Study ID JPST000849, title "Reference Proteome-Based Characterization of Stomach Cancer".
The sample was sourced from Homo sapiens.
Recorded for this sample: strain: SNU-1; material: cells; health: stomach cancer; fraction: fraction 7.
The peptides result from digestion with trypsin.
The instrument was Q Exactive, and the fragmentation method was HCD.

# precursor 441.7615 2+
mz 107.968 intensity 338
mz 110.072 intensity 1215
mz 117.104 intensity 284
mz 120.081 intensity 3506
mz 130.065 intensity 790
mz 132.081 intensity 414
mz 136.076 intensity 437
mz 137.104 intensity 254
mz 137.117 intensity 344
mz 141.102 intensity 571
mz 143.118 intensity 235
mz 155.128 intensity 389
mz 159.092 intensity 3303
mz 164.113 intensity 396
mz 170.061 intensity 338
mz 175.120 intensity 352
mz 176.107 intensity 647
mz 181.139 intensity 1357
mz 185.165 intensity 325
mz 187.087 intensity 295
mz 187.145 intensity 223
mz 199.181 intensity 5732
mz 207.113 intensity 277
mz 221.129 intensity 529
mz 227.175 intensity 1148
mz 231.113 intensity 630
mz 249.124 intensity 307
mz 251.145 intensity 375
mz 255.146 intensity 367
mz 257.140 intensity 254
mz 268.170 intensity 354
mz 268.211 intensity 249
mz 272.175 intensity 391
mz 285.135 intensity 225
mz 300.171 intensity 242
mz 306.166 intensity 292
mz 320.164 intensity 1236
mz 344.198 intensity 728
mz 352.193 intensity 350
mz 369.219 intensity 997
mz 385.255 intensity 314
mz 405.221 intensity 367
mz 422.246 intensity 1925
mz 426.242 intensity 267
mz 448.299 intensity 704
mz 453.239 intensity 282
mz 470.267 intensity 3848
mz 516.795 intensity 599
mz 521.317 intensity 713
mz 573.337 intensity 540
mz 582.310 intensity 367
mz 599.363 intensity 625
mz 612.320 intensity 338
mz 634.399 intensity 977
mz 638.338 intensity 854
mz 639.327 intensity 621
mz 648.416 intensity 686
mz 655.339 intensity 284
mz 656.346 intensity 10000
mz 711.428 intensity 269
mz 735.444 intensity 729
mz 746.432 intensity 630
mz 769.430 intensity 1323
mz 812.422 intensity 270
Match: LLWTTSR[Label:13C(6)]
Chance of being right: 0.99
Could also be: -
PTMs: a heavy SILAC label on R7 | Elemental formula: C34[13C]6H65N11O11 | Calculated monoisotopic mass: 881.5066 Da | Error: +2.1 ppm | Share of listed intensity explained: 55% | Bond coverage: 6 of 6 | Observed mass: 881.508 Da
Fragment assignments:
159.092 imm. W
164.113 y1-NH3
181.139 y1
199.181 a2
227.175 b2
251.145 y2-NH3
268.170 y2
272.175 internal LW-CO
300.171 internal LW
320.164 y5-NH3(2+)
352.193 y3-NH3
369.219 y3
453.239 y4-NH3
470.267 y4
638.338 y5-H2O
656.346 y5
769.430 y6